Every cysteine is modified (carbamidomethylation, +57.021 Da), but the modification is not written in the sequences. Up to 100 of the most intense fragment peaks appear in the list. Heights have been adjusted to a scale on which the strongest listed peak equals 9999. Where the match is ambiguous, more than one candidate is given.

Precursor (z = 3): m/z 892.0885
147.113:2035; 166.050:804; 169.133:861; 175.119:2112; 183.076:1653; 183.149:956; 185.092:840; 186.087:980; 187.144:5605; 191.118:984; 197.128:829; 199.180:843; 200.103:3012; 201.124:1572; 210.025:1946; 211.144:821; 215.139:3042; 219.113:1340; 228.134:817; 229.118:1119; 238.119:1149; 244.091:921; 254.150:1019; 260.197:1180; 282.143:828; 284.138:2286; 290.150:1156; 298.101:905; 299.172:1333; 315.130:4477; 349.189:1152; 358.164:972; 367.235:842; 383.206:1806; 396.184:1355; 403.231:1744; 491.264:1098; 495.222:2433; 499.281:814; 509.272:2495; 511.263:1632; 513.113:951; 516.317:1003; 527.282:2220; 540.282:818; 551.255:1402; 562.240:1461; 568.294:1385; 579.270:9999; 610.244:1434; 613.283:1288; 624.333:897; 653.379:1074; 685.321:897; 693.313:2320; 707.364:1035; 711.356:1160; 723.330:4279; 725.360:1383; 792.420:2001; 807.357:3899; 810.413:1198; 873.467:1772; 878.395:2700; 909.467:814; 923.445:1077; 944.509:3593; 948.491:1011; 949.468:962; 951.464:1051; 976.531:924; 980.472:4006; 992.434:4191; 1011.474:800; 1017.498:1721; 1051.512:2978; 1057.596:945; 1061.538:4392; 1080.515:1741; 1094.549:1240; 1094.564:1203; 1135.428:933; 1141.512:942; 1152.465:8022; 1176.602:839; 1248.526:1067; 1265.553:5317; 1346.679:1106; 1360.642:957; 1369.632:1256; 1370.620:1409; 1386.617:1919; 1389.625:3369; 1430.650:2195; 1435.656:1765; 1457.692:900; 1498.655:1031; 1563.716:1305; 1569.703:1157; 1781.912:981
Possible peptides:
  AMPSAGTLPWVQGIICNANNPCFR - highly likely
Intensity explained: 29% | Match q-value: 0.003 | Protein match: P-type phospholipid transporter (Abca1, G3GTZ6) | Position in protein: 60-83
Interpreted peaks: 175.119 = y1, 299.172 = QGI internal, 383.206 = PWV internal, 511.263 = PWVQ internal, 527.282 = PSAGTL internal, 562.240 = y4-NH3, 579.270 = y4, 693.313 = y5, 807.357 = y6, 878.395 = y7, 992.434 = y8, 1152.465 = y9, 1248.526 = y10-NH3, 1265.553 = y10, 1435.656 = y12, 1563.716 = y13

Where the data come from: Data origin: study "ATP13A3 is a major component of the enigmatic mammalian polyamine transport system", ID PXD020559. The specimen is from Cricetulus griseus. Experimental condition: strain: CHO cells; material: cells; extract: membrane fraction. Protease used: trypsin. The spectra were recorded on Q Exactive HF. The peak lists were processed by MaxQuant, which moves fragments of known charge to their 1+ m/z.